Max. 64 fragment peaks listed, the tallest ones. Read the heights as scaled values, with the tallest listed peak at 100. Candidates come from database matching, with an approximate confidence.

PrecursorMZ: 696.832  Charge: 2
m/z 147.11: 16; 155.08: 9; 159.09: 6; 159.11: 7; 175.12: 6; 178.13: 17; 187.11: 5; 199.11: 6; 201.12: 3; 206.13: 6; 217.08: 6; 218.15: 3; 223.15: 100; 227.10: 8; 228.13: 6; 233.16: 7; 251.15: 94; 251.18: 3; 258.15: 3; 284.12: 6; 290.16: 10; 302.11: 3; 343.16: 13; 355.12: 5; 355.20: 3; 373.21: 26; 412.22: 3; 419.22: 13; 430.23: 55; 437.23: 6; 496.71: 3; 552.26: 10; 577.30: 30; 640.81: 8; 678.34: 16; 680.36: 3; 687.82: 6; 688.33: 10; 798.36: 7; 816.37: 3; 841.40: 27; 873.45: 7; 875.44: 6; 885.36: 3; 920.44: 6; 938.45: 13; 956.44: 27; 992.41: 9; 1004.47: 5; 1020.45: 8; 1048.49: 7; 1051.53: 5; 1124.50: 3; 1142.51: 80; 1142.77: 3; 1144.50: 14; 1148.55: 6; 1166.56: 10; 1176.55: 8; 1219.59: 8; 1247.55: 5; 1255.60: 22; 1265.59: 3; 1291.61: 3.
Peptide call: HLWDYTFGPEK
Confidence: firm
Modifications: none
Explained intensity: 72%
Backbone bonds with an ion: 9 of 10
Protein's organism: Rattus norvegicus
Precursor neutral mass: 1391.649 Da
Order taken from the database: P9-E10
Matched peaks: {"223.15": "a2", "251.15": "b2", "1142.51": "y9", "430.23": "y4", "577.30": "y5", "956.44": "y8", "841.40": "y7", "373.21": "y3", "1255.60": "y10", "678.34": "y6", "147.11": "y1", "419.22": "b3-H2O", "688.33": "parent-NH3^2+", "552.26": "b4", "155.08": "internal GP", "227.10": "internal PE", "1020.45": "b8", "798.36": "b6-H2O", "159.09": "Imm-W", "437.23": "b3", "687.82": "parent-H2O^2+", "199.11": "internal PE-CO", "284.12": "internal GPE", "816.37": "b6", "412.22": "y4-H2O", "355.20": "y3-H2O", "302.11": "internal WD", "1124.50": "y9-H2O", "258.15": "y2-H2O"}

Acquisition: Species sampled: Rattus norvegicus. The proteins underwent trypsin digestion. Instrument = Q Exactive; fragmentation = HCD.